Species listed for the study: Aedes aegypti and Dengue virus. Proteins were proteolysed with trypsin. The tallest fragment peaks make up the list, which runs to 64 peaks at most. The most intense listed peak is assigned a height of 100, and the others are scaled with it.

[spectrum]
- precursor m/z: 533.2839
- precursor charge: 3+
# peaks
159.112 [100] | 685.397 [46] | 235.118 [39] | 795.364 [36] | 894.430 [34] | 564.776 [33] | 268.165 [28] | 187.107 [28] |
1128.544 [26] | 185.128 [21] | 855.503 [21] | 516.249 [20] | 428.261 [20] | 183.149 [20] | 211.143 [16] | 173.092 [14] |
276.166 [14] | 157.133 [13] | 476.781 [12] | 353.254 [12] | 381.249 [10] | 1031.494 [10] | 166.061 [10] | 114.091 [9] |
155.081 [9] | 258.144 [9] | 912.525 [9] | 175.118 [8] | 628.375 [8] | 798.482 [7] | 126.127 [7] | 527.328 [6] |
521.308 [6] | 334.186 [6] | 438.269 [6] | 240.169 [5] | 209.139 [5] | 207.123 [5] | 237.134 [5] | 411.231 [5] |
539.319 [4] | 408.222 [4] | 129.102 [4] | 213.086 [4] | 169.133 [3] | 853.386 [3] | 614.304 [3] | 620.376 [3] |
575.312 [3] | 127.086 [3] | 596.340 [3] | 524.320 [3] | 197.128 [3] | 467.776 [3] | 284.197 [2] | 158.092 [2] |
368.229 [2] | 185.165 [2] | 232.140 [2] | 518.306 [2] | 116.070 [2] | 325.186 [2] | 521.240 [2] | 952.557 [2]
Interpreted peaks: 175.12 = y1 +R; 276.17 = y2 +T; 575.31 = y5 +GLE; 795.36 = y7 +GM[+31.9898]; 894.43 = y8 +V; 1031.49 = y9 +H; 516.25 = y9(2+); 1128.54 = y10 +P; 564.78 = y10(2+); 614.30 = y11(2+) +V; 187.11 = b2 +SV; 258.14 = b3 +A; 158.09 = y1-NH3; 159.11 = a2; 157.13 = internal-AL-CO; 169.13 = internal-VP-CO; 185.13 = internal-AL; 197.13 = internal-VP; 207.12 = internal-PH-CO; 209.14 = internal-HV-CO; 235.12 = internal-PH; 237.13 = internal-HV; 284.20 = internal-VAL; 334.19 = internal-VPH; 381.25 = internal-ALVP
Proposed peptides:
- SVALVPHVGM[+31.9898]GLETR - 90%
Chemical formula: C68H116N20O22S | Matched intensity: 57% | Measured neutral mass: 1596.830 Da | Stretches of unproven order: S1-V2, G9-M10, G11-E13